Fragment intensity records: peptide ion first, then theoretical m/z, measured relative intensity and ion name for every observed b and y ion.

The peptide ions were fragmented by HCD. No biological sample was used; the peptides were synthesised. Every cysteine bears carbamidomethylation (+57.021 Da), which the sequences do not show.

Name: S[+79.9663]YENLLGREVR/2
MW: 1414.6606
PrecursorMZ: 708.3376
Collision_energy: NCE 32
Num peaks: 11
175.119 37 y1
274.187 88 y2
365.222 4 y6^2
403.230 6 y3
421.764 11 y7^2
478.785 53 y8^2
543.307 15 y9^2
616.353 8 y5
624.838 100 y10^2
729.437 6 y6
1142.488 6 b9

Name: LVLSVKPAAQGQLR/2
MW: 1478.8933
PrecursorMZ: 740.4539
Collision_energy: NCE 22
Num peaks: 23
175.119 3 y1
213.160 10 b2
288.203 2 y2
326.244 8 b3
413.276 11 b4
473.283 3 y4
484.785 7 y9^2
512.344 14 b5
534.320 3 y10^2
577.836 15 y11^2
601.342 2 y5
634.378 29 y12^2
640.439 10 b6
672.379 2 y6
683.912 3 y13^2
737.492 2 b7
743.416 2 y7
840.469 100 y8
968.564 30 y9
1007.625 2 b10
1067.632 6 y10
1154.664 7 y11
1267.748 4 y12

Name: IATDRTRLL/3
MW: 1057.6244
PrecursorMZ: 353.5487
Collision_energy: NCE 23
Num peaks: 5
185.128 2 b2
329.722 2 y5^2
437.759 26 y7^2
464.272 5 b8^2
473.277 100 y8^2

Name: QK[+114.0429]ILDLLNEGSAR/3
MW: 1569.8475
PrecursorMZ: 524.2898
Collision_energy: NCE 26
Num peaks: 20
175.119 3 y1
246.156 3 y2
317.151 13 y6^2
333.188 7 y3
356.703 3 b5^2
371.204 1 b2
373.693 5 y7^2
390.210 51 y4
413.245 13 b6^2
469.787 7 b7^2
484.288 3 b3
519.252 37 y5
526.809 5 b8^2
591.330 6 b9^2
597.372 2 b4
633.295 100 y6
712.399 14 b5
746.379 10 y7
825.483 56 b6
938.567 12 b7

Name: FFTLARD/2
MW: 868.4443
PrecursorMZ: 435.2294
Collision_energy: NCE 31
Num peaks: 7
290.146 2 y2
295.144 7 b2
361.183 12 y3
396.192 2 b3
474.267 22 y4
575.315 100 y5
722.383 28 y6